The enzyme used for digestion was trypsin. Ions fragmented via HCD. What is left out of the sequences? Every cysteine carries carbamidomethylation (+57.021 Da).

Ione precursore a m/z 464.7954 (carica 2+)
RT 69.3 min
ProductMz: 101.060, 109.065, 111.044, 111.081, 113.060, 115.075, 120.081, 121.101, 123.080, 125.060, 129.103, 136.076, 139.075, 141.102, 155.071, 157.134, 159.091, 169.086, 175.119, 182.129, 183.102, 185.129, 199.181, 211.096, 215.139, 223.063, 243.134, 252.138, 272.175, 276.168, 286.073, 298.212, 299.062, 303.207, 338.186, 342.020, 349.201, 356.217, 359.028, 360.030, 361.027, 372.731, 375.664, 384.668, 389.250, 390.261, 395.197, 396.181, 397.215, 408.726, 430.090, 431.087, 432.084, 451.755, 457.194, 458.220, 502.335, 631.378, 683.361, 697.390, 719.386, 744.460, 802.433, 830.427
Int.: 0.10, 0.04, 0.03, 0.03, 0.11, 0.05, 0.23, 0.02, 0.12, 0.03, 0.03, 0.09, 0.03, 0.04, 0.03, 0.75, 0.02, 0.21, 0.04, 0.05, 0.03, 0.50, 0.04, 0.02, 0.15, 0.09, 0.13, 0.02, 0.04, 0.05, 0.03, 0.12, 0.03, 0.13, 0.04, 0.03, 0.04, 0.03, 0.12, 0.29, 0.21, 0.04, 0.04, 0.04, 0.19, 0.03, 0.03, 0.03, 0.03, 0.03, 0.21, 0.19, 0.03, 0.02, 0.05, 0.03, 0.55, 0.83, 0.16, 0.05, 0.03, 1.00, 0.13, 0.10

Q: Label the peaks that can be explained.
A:
- 175.119: y1 +R
- 276.168: y2 +T
- 389.250: y3 +L
- 502.335: y4 +L
- 631.378: y5 +E
- 744.460: y6 +L
- 372.731: y6++
- 185.129: b2 +AL
- 298.212: b3 +L
- 157.134: a2
- 215.139: int(LT)
- 243.134: int(LE)
- 356.217: int(LLE)

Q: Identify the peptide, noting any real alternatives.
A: ALLELLTR
Est. probability: 0.90

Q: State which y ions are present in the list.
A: y1, y2, y3, y4, y5 and y6.

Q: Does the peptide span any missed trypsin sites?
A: None were missed.